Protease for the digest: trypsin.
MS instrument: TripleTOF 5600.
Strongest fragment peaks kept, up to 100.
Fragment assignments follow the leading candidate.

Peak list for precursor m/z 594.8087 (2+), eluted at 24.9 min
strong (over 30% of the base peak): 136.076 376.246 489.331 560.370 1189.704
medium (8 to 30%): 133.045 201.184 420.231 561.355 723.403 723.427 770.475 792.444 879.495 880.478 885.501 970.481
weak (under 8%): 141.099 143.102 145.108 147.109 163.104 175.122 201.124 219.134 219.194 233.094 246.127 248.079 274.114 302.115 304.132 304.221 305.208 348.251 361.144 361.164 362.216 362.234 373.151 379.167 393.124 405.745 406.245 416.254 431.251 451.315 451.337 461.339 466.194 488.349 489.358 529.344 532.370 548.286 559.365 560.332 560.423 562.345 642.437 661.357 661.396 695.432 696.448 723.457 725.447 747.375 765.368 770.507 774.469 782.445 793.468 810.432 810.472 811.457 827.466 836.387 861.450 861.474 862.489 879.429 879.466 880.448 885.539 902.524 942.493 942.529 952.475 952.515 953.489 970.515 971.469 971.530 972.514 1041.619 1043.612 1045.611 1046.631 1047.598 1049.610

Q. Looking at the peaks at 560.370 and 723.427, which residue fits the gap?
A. The separation is 163.057, consistent with tyrosine (Y) at residue mass 163.063.

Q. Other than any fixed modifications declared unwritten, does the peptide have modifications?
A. The answer is yes: an iTRAQ 8-plex tag on the N-terminus and carbamidomethylation on C6.

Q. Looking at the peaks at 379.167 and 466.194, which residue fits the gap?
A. Observed difference: 87.027. Matching residue: serine (S). Residue mass: 87.032.

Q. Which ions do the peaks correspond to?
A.
ion	m/z
immonium Y	136.076
y(2)-H2O	201.124
y(2)	219.134
a(1)	348.251
b(1)	376.246
y(3)	379.167
a(2)	461.339
y(4)	466.194
b(2)	489.331
a(3)	532.370
b(3)	560.370
a(4)	695.432
b(4)	723.427
b(5)-H2O	792.444
b(5)	810.472
a(6)	942.493
b(6)-H2O	952.475
b(6)	970.481

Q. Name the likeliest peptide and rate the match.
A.
1) [+304.2054]-ALAYSC[+57.0215]LS 98%

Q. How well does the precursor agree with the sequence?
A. The theoretical m/z is 594.8154, which gives an error of -11.3 ppm.

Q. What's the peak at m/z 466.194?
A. The peak at m/z 466.194 is y(4): the last 4 residues (SCLS), charge 1+.

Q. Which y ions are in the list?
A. y2, y3 and y4.